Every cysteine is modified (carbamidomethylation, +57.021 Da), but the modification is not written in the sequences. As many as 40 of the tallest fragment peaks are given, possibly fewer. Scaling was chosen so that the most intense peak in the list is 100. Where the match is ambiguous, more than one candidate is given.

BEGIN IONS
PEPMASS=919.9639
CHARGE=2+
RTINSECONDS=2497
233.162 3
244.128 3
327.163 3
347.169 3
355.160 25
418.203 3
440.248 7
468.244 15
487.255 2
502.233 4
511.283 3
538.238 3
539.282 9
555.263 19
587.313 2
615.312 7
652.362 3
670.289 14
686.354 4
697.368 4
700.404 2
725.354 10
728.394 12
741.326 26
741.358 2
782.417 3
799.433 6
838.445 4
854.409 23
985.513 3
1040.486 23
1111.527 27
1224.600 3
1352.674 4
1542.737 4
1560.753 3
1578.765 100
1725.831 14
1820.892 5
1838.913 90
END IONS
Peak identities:
y3 +GDR	347.17
y4 +A	418.20
y5 +H	555.26
y6 +D	670.29
y7 +A	741.33
y8 +I	854.41
y9 +W	1040.49
y10 +A	1111.53
y11 +I	1224.60
y12 +Q	1352.67
y13++ +E	741.36
y14 +P	1578.77
y15 +F	1725.83
b4	487.26
b5 +Q	615.31
b6 +I	728.39
b7 +A	799.43
b8 +W	985.51
y5-NH3	538.24
y14-H2O	1560.75
a2	233.16
a6	700.40
precursor	1838.91
internal PEQ	355.16
internal PEQI	468.24
internal PEQIA	539.28
Match: LFPEQIAWIADHAGDR (0.99)
Modifications: none; Theoretical neutral mass: 1837.9111 Da; Precursor error: +1.1 ppm; Matched intensity: 89%; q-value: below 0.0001; Species: Caulobacter vibrioides; Neutral mass: 1837.913 Da

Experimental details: The origin of the sample is Caulobacter vibrioides NA1000. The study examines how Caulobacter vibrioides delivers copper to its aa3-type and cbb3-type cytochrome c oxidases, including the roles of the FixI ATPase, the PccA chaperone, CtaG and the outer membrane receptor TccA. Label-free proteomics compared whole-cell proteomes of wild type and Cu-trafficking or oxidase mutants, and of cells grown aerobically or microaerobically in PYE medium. Conditions of this sample: strain: NA1000; material: whole cells. Enzymatic digestion was performed using trypsin. MS/MS acquired on timsTOF Pro.